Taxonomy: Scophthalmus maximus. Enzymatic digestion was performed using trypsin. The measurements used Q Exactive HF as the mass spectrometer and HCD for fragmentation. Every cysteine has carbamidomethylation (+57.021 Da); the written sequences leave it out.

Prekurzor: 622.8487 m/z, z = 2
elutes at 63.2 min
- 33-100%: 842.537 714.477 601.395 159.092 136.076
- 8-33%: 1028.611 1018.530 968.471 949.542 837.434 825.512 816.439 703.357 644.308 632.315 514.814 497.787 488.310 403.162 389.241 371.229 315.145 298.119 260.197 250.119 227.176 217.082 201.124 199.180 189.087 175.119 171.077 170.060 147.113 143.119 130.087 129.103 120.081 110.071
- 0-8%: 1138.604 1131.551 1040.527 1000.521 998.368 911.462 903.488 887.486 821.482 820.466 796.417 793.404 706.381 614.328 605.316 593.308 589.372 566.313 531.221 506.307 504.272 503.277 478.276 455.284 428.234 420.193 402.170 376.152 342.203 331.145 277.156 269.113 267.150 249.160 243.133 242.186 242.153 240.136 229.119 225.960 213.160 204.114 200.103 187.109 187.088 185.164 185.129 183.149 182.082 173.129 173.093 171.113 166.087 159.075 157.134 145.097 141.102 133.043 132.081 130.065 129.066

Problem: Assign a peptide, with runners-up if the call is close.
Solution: TDWQLIVELK - 99%

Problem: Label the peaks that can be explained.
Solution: 129.103 [y1-H2O]; 130.087 [y1-NH3]; 147.113 [y1]; 159.092 [imm. W]; 185.164 [internal IV-CO]; 189.087 [a2]; 199.180 [internal LI-CO]; 201.124 [internal VE-CO]; 213.160 [internal IV]; 217.082 [b2]; 227.176 [internal LI]; 229.119 [internal VE]; 242.153 [internal QL]; 242.186 [y2-H2O]; 243.133 [internal EL]; 260.197 [y2]; 315.145 [internal WQ]; 342.203 [internal IVE]; 371.229 [y3-H2O]; 389.241 [y3]; 403.162 [b3]; 428.234 [internal WQL]; 488.310 [y4]; 514.814 [y8(2+)]; 531.221 [b4]; 601.395 [y5]; 644.308 [b5]; 714.477 [y6]; 825.512 [y7-NH3]; 842.537 [y7]; 968.471 [b8-NH3]; 1028.611 [y8]

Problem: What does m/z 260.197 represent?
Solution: mz=260.197; ion=y2; description=the last 2 residues (LK), charge 1+

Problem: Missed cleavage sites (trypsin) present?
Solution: No.